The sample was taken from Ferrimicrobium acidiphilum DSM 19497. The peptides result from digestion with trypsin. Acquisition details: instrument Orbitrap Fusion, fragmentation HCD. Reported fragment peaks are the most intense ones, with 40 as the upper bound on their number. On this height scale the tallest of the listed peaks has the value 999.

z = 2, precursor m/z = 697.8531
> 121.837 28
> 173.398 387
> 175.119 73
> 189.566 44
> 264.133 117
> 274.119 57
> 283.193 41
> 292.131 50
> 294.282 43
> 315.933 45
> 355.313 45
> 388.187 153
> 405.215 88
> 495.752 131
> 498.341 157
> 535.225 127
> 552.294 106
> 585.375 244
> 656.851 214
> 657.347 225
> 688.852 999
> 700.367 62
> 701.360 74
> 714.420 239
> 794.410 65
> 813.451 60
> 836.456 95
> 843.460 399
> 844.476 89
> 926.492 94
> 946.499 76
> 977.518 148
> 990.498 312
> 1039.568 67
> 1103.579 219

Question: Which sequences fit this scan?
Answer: {"QYLM[Oxidation]EESPLLR": "99%"}

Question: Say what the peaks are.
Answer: 688.852 prec-H2O++, 843.460 y7, 990.498 y8, 585.375 y5, 714.420 y6, 1103.579 y9, 498.341 y4, 388.187 b3-NH3, 495.752 y8++, 535.225 b4-NH3, 264.133 a2, 552.294 y9++, 926.492 y8-CH4SO, 405.215 b3, 175.119 y1, 274.119 b2-H2O, 292.131 b2

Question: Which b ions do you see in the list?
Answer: b2 and b3.

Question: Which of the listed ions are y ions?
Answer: y1, y4, y5, y6, y7, y8 and y9.